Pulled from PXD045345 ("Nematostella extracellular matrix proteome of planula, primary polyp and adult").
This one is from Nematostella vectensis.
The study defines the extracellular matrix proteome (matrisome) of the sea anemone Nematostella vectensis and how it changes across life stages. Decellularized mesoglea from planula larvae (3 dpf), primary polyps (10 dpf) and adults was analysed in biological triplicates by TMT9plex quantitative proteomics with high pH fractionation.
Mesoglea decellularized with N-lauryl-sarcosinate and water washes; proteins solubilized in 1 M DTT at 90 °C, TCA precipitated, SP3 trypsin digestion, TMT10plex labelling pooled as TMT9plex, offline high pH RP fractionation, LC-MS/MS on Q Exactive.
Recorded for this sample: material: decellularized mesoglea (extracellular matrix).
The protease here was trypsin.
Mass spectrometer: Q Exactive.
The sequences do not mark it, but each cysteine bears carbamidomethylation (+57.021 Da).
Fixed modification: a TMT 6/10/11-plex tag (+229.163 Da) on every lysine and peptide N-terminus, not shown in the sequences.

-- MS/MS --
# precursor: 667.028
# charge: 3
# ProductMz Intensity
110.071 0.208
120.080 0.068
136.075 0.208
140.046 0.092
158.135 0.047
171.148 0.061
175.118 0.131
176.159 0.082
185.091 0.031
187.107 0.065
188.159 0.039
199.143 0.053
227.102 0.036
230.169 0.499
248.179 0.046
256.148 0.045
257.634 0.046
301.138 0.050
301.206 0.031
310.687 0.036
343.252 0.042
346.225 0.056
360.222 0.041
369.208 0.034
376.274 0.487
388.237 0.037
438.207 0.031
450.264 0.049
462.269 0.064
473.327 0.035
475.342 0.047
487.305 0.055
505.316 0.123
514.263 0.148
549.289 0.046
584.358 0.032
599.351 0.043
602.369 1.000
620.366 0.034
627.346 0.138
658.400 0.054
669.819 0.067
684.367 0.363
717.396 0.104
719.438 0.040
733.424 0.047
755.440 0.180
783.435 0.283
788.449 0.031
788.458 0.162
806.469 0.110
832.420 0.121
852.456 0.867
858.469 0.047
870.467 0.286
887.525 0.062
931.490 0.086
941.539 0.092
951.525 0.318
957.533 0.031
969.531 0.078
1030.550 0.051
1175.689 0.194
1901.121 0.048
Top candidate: M(+15.99)HLGVSVVVDDPEK
Confidence: 60%
Other candidates: MH(+15.99)LGVSVVVDDPEK - 30%
Same sequence; the site is what is uncertain.
Precursor neutral mass: 1998.062 Da
Matched peaks for the first candidate: imm. H 110.071; internal VV-CO 171.148; internal VS 187.107; internal VV 199.143; internal PE 227.102; intact tag 230.169; b2++ 257.634; y1 376.274; b2-CH4SO 450.264; y2-H2O 487.305; y2 505.316; b2 514.263; y3-H2O 584.358; a3 599.351; y3 602.369; b4-CH4SO 620.366; b3 627.346; b4 684.367; y4 717.396; b5-CH4SO 719.438; a5 755.440; b5 783.435; b6-CH4SO 806.469; y5 832.420; b6-H2O 852.456; b6 870.467; y6 931.490; a7 941.539; b7-H2O 951.525; b7 969.531; y7 1030.550